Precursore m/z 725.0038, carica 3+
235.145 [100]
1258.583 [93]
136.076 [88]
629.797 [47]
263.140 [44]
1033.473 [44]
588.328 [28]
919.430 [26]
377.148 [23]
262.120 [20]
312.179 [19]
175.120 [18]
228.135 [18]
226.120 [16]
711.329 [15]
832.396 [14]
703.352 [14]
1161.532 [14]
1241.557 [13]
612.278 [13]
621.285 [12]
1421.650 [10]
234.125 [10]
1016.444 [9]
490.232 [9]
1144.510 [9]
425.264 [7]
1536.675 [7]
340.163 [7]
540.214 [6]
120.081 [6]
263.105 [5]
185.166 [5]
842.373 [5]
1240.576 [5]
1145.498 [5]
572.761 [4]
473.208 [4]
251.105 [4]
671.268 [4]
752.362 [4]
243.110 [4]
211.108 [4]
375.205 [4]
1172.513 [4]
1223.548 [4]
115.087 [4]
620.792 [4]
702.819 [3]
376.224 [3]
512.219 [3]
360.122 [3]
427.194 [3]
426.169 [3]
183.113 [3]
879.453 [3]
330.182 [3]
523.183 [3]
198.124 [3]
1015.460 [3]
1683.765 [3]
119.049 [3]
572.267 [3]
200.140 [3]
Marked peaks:
y1	175.12
y2	312.18
y3	425.26
y4	588.33
y5	703.35
y6	832.40
y7	919.43
y8	1033.47
y9	1161.53
y10	1258.58
y10(2+)	629.80
y11	1421.65
y11(2+)	711.33
y12	1536.68
y13(2+)	842.37
b2	263.14
b3	376.22
b6	752.36
y8-H2O	1015.46
y8-NH3	1016.44
y9-NH3	1144.51
y9-H2O(2+)	572.27
y9-NH3(2+)	572.76
y10-H2O	1240.58
y10-NH3	1241.56
y10-H2O(2+)	620.79
y10-NH3(2+)	621.29
y11-NH3(2+)	702.82
a2	235.15
internal PQ-CO	198.12
internal IN-CO	200.14
internal PQ	226.12
internal IN	228.14
internal NF-CO	234.13
internal QN	243.11
internal NF	262.12
internal FD	263.11
internal PQN	340.16
internal INF	375.21
internal NFD	377.15
internal FDY	426.17
internal PQNS	427.19
internal INFD	490.23
internal NFDY	540.21
internal PQNSED	671.27
Imm-F	120.08
Imm-Y	136.08
Rank 1: YVINFDYPQNSEDYIHR
Certainty: very high, 99%
Not ruled out: none
Error: -0.8 ppm
Explained intensity: 92%
Bonds covered: 15 of 16
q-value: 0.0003
Source protein: ATP-dependent RNA helicase p62 (Rm62, P19109)
Location: 601-617

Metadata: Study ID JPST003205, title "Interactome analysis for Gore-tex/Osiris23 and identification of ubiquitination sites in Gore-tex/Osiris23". Species: Drosophila melanogaster. S2 cells transfected with HA- or Flag-tagged Gox; RIPA lysis; immunoprecipitation with antibody magnetic beads; digestion; nanoLC C18 with LTQ-Orbitrap Velos Pro (CID, experiment 1) or Orbitrap Eclipse with Aurora column (HCD, experiments 2-3), data-dependent. The sample: strain: Schneider 2 (S2) cells; material: cultured cells; medium: Sf-900II serum-free medium. Proteolytic enzyme: trypsin.